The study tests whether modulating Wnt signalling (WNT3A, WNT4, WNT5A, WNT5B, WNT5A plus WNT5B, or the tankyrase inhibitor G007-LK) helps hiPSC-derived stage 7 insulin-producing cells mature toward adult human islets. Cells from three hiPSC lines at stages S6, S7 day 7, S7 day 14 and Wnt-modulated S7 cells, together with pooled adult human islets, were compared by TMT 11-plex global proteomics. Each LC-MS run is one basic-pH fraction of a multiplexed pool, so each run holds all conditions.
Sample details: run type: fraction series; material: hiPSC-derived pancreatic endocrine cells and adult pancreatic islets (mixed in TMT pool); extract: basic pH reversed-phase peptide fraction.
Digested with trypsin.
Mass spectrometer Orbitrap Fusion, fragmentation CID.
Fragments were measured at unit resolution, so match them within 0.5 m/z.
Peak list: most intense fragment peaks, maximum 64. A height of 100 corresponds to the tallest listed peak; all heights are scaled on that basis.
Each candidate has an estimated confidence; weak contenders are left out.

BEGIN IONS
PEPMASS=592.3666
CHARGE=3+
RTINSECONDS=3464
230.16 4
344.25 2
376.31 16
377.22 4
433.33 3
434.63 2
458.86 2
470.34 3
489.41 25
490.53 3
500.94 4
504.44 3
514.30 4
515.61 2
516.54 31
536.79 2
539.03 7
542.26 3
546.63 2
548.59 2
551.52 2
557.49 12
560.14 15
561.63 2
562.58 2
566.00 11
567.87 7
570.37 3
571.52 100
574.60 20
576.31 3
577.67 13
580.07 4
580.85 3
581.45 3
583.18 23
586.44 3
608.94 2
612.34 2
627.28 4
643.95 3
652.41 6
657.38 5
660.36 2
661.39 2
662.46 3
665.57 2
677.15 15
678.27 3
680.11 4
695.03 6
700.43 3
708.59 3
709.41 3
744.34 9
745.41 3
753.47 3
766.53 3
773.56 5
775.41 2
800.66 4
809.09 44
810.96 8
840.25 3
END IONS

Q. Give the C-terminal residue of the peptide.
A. Residue: lysine (K).

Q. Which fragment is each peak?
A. 376.31 -> y1+, 377.22 -> y1+ 13C, 489.41 -> y2+, 490.53 -> y2+ 13C, 516.54 -> b5++, 560.14 -> y3+ or b6++, 657.38 -> y4+, 744.34 -> y5+, 745.41 -> y5+ 13C

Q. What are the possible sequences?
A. [TMT6plex]-ELSK[TMT6plex]DSPALK[TMT6plex] (near certain)

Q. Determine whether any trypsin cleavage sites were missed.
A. 1 skipped, after K4.

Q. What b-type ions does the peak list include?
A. b5.